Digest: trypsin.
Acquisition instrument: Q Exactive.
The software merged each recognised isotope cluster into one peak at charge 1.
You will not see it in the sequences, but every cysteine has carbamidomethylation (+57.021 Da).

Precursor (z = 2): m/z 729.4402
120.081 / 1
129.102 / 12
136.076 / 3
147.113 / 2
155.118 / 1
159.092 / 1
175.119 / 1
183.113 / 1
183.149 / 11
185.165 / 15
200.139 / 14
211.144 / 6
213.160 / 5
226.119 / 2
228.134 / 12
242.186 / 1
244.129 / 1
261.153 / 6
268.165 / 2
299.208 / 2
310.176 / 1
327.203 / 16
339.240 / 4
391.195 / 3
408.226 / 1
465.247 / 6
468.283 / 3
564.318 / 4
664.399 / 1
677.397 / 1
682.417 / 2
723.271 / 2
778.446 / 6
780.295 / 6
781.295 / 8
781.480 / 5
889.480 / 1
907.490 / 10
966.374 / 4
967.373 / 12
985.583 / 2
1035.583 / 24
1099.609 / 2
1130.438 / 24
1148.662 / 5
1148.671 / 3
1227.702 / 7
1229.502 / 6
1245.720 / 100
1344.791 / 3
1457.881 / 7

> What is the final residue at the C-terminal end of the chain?
Residue: lysine (K).

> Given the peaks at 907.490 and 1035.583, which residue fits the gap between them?
The spacing comes out at 128.093. That corresponds to lysine (K), residue mass 128.095.

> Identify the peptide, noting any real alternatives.
LVPLKETIVGFNK
ID confidence: firm

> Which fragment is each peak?
imm. F: 120.081
y1-H2O: 129.102
y1: 147.113
int(PL-CO): 183.149
a2: 185.165
int(PL): 211.144
b2: 213.160
int(LK): 242.186
y2-NH3: 244.129
y2: 261.153
int(PLK): 339.240
y3-NH3: 391.195
y3: 408.226
y4: 465.247
int(PLKE): 468.283
y5: 564.318
y6: 677.397
int(PLKETI): 682.417
y7: 778.446
b7: 781.480
y8-H2O: 889.480
y8: 907.490
y9: 1035.583
y10: 1148.671
y11-H2O: 1227.702
y11: 1245.720
y12: 1344.791
precursor: 1457.881